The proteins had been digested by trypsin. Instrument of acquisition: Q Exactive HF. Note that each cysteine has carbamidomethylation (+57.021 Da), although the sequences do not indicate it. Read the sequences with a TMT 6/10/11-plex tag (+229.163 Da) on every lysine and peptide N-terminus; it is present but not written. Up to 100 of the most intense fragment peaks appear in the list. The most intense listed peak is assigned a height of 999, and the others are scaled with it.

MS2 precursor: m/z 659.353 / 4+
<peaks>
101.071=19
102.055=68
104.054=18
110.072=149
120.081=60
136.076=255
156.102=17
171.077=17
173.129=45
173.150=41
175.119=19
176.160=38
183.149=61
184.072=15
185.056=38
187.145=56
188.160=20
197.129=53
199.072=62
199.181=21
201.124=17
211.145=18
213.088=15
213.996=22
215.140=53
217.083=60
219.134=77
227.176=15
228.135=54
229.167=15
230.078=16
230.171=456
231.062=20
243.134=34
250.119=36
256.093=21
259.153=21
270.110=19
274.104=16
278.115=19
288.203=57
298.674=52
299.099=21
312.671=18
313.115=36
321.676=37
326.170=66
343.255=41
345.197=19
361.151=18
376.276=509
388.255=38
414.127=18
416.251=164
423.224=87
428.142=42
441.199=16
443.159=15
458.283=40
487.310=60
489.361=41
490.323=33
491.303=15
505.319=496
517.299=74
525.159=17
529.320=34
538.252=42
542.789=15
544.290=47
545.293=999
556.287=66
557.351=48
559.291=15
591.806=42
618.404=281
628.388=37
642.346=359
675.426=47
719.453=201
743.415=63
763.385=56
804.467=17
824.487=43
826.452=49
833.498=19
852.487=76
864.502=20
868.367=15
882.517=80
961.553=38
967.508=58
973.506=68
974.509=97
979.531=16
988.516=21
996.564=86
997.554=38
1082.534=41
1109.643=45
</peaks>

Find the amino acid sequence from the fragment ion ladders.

Neutral mass 2633.383 Da (precursor m/z 659.353, 4+).

The y series goes from the C-terminus, and its starting value is water plus a proton (19.018):
y1 376.276: +357.258 = K(+229.16)
y2 505.319: +129.043 = E
y3 618.404: +113.085 = L/I
y4 719.453: +101.049 = T
y5 882.517: +163.064 = Y
y6 996.564: +114.047 = N
y7 1109.643: +113.079 = L/I
MH+ exceeds the last y ion by 1524.75, corresponding to unidentified residues

b ladder, starting at 1.007 for a proton, read from the N-terminus:
b1 416.251: +415.244 = W with the terminal +229.16
b2 545.293: +129.042 = E
b3 642.346: +97.053 = P
b5 852.487: +210.141 = a gap, perhaps L/I + P
b6 967.508: +115.021 = D
b7 1082.534: +115.026 = D

From b 1082.534, y 1109.643 and the neutral mass: 443.22 = unidentified residues

That gives WEP[210.141]DD[443.22]LNYTLEK; these steps do not settle the rest. Leu and Ile weigh the same, so both are written L.

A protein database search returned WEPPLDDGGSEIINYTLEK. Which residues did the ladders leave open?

210.141: PL, 210.137 by calculation
443.22: GGSEI, 443.202 by calculation
Whole peptide: calculated 2633.363 Da, measured 2633.383.

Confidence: 0.99
Identified fragments:
m/z 376.28: y1
m/z 505.32: y2
m/z 618.40: y3
m/z 719.45: y4
m/z 882.52: y5
m/z 996.56: y6
m/z 1109.64: y7
m/z 416.25: b1
m/z 545.29: b2
m/z 642.35: b3
m/z 852.49: b5
m/z 967.51: b6
m/z 1082.53: b7
m/z 487.31: y2-H2O
m/z 864.50: y5-H2O
m/z 979.53: y6-NH3
m/z 988.52: y16-NH3²⁺
m/z 388.26: a1
m/z 517.30: a2
m/z 824.49: a5
m/z 183.15: int. PL-CO
m/z 187.15: int. TL-CO
m/z 197.13: int. TL-H2O
m/z 199.07: int. SE-H2O
m/z 199.18: int. II-CO
m/z 211.15: int. PL
m/z 215.14: int. TL
m/z 217.08: int. SE
m/z 227.18: int. II
m/z 228.14: int. IN
m/z 230.08: int. DGG
m/z 231.06: int. DD
m/z 243.13: int. EI
m/z 250.12: int. NY-CO
m/z 256.09: int. GSE-H2O
m/z 274.10: int. GSE
m/z 278.12: int. NY
m/z 326.17: int. PLD
m/z 423.22: int. PPLD
m/z 441.20: int. PLDD
m/z 538.25: int. PPLDD
m/z 102.06: immonium E
m/z 136.08: immonium Y
m/z 230.17: cleaved tag
Further peaks fit a co-eluting peptide: IFLTEQPLEGLEK [z=3] - b2 490.32, y4 675.43, y5 804.47, b5 833.50, b6 961.55